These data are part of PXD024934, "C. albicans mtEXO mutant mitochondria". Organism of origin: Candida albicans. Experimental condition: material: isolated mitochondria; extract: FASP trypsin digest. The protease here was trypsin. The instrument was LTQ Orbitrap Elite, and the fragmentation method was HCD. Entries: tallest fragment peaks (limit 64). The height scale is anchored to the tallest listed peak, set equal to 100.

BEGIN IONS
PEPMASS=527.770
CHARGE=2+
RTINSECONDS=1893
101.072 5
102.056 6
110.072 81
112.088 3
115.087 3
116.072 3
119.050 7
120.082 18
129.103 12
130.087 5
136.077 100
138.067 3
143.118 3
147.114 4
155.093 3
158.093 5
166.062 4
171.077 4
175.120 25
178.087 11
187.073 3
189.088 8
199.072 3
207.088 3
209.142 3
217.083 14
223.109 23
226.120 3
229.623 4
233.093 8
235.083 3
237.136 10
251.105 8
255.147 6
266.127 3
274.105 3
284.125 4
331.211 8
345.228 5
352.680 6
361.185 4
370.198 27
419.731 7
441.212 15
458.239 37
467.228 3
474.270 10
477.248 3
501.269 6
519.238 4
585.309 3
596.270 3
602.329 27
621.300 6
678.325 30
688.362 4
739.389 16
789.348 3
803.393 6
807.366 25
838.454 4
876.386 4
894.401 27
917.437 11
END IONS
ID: TDVHQEAVR
Match confidence: confident
Elemental formula: C43H71N15O16
Theoretical neutral mass: 1053.5203 Da
Intensity explained: 35%
Bond coverage: 7 of 8
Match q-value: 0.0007
Protein match: RRM domain-containing protein (CAALFM_C504470CA, Q5AK88)
Residues whose order the peaks leave open: A7-V8
Marked peaks: Q immonium 101.072; E immonium 102.056; H immonium 110.072; R-NH3 immonium 112.088; y1-NH3+ 158.093; y1+ 175.120; a2+ 189.088; b2-H2O+ 199.072; b2+ 217.083; y3+ 345.228; y6++ 370.198; y7++ 419.731; y4+ 474.270; y8++ 477.248; y5+ 602.329; y6+ 739.389; y7+ 838.454